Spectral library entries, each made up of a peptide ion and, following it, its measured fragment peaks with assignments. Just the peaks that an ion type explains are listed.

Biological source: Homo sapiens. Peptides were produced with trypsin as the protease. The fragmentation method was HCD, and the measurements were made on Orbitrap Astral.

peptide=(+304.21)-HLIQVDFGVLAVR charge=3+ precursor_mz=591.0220
442.270, 100 b1 / 120.080, 86 imm(F)
555.358, 58 b2 / 761.464, 51 y7
305.214, 45 intact tag / 668.438, 44 b3
278.182, 36 b2++ / 876.491, 29 y8
614.395, 27 y6 / 1103.621, 24 y10
975.562, 16 y9 / 527.361, 15 a2
221.639, 14 b1++ / 458.306, 14 y4
328.199, 14 y3-NH3 / 398.752, 13 b4++
175.119, 13 y1 / 228.134, 10 internal QV
1085.604, 10 y10-H2O / 242.150, 8 internal IQ
414.278, 8 a1 / 505.796, 8 b6++
334.726, 7 b3++ / 557.372, 7 y5
796.493, 6 b4 / 448.286, 6 b5++
1196.667, 6 b8-H2O / 341.219, 6 internal IQV
640.449, 5 a3 / 304.166, 5 internal FGV
110.070, 5 imm(H) / 1198.693, 5 y11-H2O
158.092, 5 y1-NH3 / 957.541, 4 y9-H2O
Conf.: 0.99

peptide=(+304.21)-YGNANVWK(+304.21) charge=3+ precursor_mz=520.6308
637.398, 100 y2 / 451.320, 65 y1
639.342, 51 b3 / 824.419, 49 b5
468.277, 31 b1 / 159.091, 28 imm(W)
923.490, 20 b6 / 710.377, 20 b4
305.212, 15 intact tag / 525.300, 14 b2
514.953, 11 precursor-NH3+++ / 172.071, 8 internal GN
611.351, 7 a3 / 682.385, 7 a4
310.688, 6 y2-NH3++ / 796.427, 6 a5
440.285, 5 a1 / 319.202, 5 y2++
186.086, 4 internal NA / 895.493, 4 a6
850.514, 3 y4 / 736.468, 2 y3
Conf.: 0.99

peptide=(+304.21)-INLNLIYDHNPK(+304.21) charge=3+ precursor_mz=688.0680
548.372, 100 y2 / 759.471, 56 b4
110.071, 53 imm(H) / 872.551, 30 b5
451.320, 20 y1 / 1263.722, 19 b8
532.339, 19 b2 / 418.300, 18 b1
985.645, 17 b6 / 645.423, 16 b3
305.214, 14 intact tag / 662.419, 13 y3
252.109, 11 internal HN / 799.473, 11 y4
136.075, 9 imm(Y) / 367.133, 8 internal DHN
253.092, 7 internal DH / 682.063, 7 precursor-H2O+++
228.134, 7 internal NL / 587.323, 7 y7-NH3++
1514.815, 6 b10 / 914.504, 6 y5
782.445, 5 y4-NH3 / 814.443, 5 y11-NH3++
416.154, 5 internal YDH / 390.303, 5 a1
957.637, 4 a6
Conf.: 0.99

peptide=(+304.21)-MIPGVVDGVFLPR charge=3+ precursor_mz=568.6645
703.410, 100 b4 / 549.337, 93 b2
436.253, 74 b1 / 688.410, 72 y6
803.440, 62 y7 / 532.321, 54 y4
255.144, 35 y2-NH3 / 802.480, 30 b5
272.122, 22 internal VDG / 120.080, 19 imm(F)
155.082, 16 internal PG / 272.172, 15 y2
254.150, 13 internal PGV / 902.510, 11 y8
631.393, 11 y5 / 385.259, 11 y3
521.340, 10 a2 / 774.491, 8 a5
175.117, 8 y1 / 468.246, 8 internal PGVVD
419.191, 7 internal DGVF / 1073.602, 6 b8
408.261, 5 a1 / 173.057, 4 internal DG
266.666, 4 y4++ / 646.390, 4 b3
158.093, 4 y1-NH3 / 884.499, 3 y8-H2O
1155.657, 3 y11 / 353.217, 3 internal PGVV
885.485, 3 y8-NH3 / 368.226, 3 y3-NH3
157.110, 3 y1-H2O
Conf.: 0.99

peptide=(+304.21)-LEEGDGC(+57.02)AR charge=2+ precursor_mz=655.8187
463.208, 100 y4 / 175.119, 39 y1
418.297, 25 b1 / 635.255, 20 y6
848.433, 14 b5 / 1065.486, 14 b7
764.297, 11 y7 / 547.343, 10 b2
229.130, 9 y2-NH3 / 158.092, 9 y1-NH3
390.303, 9 a1 / 676.387, 7 b3
112.087, 7 imm(R-NH3) / 893.347, 7 y8
305.214, 7 intact tag / 246.154, 5 y2
446.182, 5 y4-NH3 / 646.809, 5 precursor-H2O++
618.231, 5 y6-NH3 / 259.093, 5 internal EE
905.452, 4 b6 / 561.209, 3 y5-NH3
316.115, 3 internal EEG / 746.285, 3 y7-H2O
406.187, 2 y3 / 578.232, 2 y5
648.386, 2 a3
Conf.: 0.99